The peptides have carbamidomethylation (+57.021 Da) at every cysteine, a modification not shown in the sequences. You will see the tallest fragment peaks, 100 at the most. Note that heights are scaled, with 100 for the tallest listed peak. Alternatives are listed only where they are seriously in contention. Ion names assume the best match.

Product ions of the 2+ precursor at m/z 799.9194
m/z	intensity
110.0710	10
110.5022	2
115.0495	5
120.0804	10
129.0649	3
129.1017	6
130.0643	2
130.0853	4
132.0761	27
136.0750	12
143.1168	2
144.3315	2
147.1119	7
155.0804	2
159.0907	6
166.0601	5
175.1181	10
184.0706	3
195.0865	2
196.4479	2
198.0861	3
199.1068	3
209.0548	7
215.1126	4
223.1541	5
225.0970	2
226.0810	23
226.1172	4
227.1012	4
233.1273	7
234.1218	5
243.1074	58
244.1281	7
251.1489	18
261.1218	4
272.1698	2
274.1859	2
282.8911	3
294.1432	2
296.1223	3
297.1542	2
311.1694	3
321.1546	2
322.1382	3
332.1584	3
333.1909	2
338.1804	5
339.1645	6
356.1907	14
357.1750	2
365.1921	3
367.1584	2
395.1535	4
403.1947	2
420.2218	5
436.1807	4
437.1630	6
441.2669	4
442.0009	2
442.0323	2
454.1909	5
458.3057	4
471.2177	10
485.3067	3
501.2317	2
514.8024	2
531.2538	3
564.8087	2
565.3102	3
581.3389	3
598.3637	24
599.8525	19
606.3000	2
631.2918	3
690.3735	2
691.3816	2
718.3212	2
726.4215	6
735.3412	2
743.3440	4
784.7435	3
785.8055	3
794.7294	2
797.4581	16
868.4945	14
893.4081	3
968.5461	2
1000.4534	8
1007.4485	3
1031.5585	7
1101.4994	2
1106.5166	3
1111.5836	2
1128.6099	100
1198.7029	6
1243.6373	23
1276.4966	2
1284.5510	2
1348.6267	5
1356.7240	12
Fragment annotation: 175.1181 (y1 +R), 274.1859 (y2 +V), 598.3637 (y5 +PQV), 726.4215 (y6 +Q), 797.4581 (y7 +A), 868.4945 (y8 +A), 1031.5585 (y9 +Y), 1128.6099 (y10 +P), 564.8087 (y10++), 1243.6373 (y11 +D), 1356.7240 (y12 +L), 243.1074 (b2 +NQ), 356.1907 (b3 +L), 471.2177 (b4 +D), 581.3389 (y5-NH3), 1111.5836 (y10-NH3), 225.0970 (b2-H2O), 226.0810 (b2-NH3), 338.1804 (b3-H2O), 339.1645 (b3-NH3), 454.1909 (b4-NH3), 215.1126 (a2), 226.1172 (internal-QP), 233.1273 (internal-PY-CO), 261.1218 (internal-PY), 297.1542 (internal-AQP), 332.1584 (internal-PYA), 357.1750 (internal-QLD), 403.1947 (internal-PYAA), 531.2538 (internal-PYAAQ), 136.0750 (imm Y), 565.3102 (y10++ M+1)
Match: NQLDPYAAQPQVVR [0.99]
Mods: none | Elemental formula: C70H111N21O22 | Monoisotopic mass: 1597.8213 Da | Error: +1.9 ppm | Intensity explained: 57% | Bonds covered: 10 of 13 | Protein: Catenin delta 1 (CTNND1, A0A671YXH2) | Species: Sparus aurata | Order not shown by the fragments: N1-Q2, P10-V12

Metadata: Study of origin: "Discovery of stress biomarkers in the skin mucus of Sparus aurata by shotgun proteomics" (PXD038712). Sample species: Sparus aurata. The protease here was trypsin. Analysis was carried out on Q Exactive.